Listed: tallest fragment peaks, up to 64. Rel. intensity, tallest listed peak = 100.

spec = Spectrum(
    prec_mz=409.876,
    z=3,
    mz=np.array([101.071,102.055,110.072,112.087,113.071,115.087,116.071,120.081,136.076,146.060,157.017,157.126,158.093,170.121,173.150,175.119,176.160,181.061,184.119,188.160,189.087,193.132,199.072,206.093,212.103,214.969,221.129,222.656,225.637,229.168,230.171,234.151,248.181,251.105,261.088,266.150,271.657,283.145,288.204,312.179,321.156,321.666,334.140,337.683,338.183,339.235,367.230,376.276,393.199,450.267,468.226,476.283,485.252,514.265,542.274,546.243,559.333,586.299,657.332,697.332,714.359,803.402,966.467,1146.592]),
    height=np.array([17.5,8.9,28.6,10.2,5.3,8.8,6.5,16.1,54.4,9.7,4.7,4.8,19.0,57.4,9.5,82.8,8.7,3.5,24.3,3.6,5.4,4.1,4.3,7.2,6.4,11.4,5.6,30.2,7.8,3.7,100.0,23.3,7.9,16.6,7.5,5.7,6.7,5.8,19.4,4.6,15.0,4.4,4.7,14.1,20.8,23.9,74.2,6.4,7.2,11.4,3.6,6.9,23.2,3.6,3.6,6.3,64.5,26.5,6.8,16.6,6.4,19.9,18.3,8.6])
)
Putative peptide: [TMT6plex]-HM[Oxidation]QTFYR
Probability: 99%
Mods: a TMT 6/10/11-plex tag on the N-terminus and oxidation on M2
Chemical formula: C52[13C]4H83N14[15N]O14S
Calculated mass: 1226.6069 Da
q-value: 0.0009
From protein: Lariat debranching enzyme (DBR1, Q9UK59)
Position in protein: 60-66
Order taken from the database: none
Marked peaks: 175.119 -> y1, 338.183 -> y2, 485.252 -> y3, 586.299 -> y4, 714.359 -> y5, 367.230 -> b1, 184.119 -> b1(2+), 514.265 -> b2, 321.666 -> b3(2+), 158.093 -> y1-17, 321.156 -> y2-17, 468.226 -> y3-17, 697.332 -> y5-17, 450.267 -> b2-64, 339.235 -> a1, 101.071 -> imm. Q, 110.072 -> imm. H, 112.087 -> imm. R-17, 120.081 -> imm. F, 136.076 -> imm. Y, 230.171 -> whole tag

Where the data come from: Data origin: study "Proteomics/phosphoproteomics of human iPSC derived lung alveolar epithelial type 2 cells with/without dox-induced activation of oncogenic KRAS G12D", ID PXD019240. Sampled organism(s): Homo sapiens. Sample details: strain: iPSC line with NKX2-1 GFP and SFTPC tdTomato reporters; material: iPSC-derived alveolar epithelial type 2 cells; genotype: doxycycline-inducible KRAS G12D in AAVS1; extract: whole proteome; tmt mix: doxycycline vs vehicle. The protein sample was treated with trypsin for digestion. Measured on Q Exactive HF-X. Where isotope peaks gave a fragment's charge, it was converted to its singly charged m/z.